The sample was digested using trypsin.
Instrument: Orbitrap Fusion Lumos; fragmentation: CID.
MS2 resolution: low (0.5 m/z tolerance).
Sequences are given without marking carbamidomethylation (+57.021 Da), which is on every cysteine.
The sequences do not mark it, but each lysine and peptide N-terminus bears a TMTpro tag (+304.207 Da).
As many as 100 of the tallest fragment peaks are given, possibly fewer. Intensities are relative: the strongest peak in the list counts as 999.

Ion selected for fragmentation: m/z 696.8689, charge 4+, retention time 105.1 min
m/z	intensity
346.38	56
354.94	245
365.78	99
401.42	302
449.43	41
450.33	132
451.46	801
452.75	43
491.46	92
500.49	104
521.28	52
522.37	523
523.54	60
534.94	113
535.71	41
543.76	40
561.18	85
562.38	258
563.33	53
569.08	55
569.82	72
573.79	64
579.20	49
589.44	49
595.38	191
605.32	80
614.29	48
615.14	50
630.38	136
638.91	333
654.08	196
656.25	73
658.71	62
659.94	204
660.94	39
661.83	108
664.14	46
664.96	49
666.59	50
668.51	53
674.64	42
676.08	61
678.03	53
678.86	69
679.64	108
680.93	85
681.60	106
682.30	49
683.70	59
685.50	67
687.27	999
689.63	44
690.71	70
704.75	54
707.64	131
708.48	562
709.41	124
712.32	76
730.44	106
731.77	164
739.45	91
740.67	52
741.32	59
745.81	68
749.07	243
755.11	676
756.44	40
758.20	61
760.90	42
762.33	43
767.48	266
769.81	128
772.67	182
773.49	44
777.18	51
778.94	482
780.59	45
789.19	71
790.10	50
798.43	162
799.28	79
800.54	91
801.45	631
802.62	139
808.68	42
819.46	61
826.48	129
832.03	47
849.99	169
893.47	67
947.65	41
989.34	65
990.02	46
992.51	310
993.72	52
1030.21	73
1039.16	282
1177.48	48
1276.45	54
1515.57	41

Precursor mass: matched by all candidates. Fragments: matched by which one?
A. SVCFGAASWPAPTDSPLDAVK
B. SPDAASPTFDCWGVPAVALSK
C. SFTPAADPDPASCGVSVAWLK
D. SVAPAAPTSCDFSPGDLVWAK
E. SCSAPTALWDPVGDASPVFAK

D, peptide SVAPAAPTSCDFSPGDLVWAK. Match counts for b and y ions: 7 for A, 4 for B, 5 for C, 16 for D and 5 for E.

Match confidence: 99%
Peak annotations:
- 354.94: y3++
- 365.78: b5++
- 401.42: b6++
- 451.46: y1
- 500.49: b8++
- 522.37: y2
- 523.54: y2 isotope
- 562.38: b3
- 563.33: b3 isotope
- 595.38: y8++
- 638.91: y9++
- 681.60: b11++
- 708.48: y3
- 709.41: y3 isotope
- 730.44: b5
- 755.11: b12++
- 769.81: y11++
- 798.43: b13++
- 801.45: b6
- 802.62: b6 isotope
- 849.99: y12++
- 893.47: y13++
- 992.51: y15++
- 1039.16: b18++